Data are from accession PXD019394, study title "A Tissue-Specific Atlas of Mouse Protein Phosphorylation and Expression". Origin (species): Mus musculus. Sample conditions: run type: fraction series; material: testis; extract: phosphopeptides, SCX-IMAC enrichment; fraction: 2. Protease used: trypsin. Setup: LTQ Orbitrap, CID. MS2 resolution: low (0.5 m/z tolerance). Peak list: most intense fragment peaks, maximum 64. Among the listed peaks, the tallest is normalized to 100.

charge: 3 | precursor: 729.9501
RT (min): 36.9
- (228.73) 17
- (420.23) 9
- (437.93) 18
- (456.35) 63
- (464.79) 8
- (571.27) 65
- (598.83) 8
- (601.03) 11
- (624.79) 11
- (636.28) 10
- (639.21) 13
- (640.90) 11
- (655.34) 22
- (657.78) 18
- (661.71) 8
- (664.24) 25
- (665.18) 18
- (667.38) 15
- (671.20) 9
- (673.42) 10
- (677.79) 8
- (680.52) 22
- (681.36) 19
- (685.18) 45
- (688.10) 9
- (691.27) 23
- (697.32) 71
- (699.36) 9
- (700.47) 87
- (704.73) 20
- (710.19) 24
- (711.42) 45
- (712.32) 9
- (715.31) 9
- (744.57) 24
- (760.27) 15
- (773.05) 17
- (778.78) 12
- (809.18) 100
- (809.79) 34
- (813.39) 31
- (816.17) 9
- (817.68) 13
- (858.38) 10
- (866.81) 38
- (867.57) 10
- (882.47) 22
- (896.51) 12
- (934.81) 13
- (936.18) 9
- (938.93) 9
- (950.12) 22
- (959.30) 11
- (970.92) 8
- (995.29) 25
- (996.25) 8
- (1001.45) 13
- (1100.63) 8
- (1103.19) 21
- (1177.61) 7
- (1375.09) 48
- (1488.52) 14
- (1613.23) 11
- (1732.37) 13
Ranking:
- VVPS[+79.9663]PDSDS[+79.9663]DTDLEDPSPR 40%
- VVPS[+79.9663]PDS[+79.9663]DSDTDLEDPSPR 15%
- VVPSPDSDS[+79.9663]DT[+79.9663]DLEDPSPR 15%
- VVPS[+79.9663]PDSDSDT[+79.9663]DLEDPSPR 15%
Measured neutral mass: 2186.828 Da
Assignments, taking the likeliest candidate:
228.73: y4++
456.35: y4+
464.79: y8++
571.27: y5+
639.21: b12-H3PO4++
664.24: b7-H3PO4+
688.10: b12++
697.32: precursor-H3PO4+++
700.47: y6+
704.73: y12-H2O++
760.27: b14-H3PO4++
809.18: b14++
813.39: y7+
817.68: b15-H3PO4++
866.81: b15++
950.12: b17-H2O++
959.30: b17++
995.29: y17++
1488.52: b13+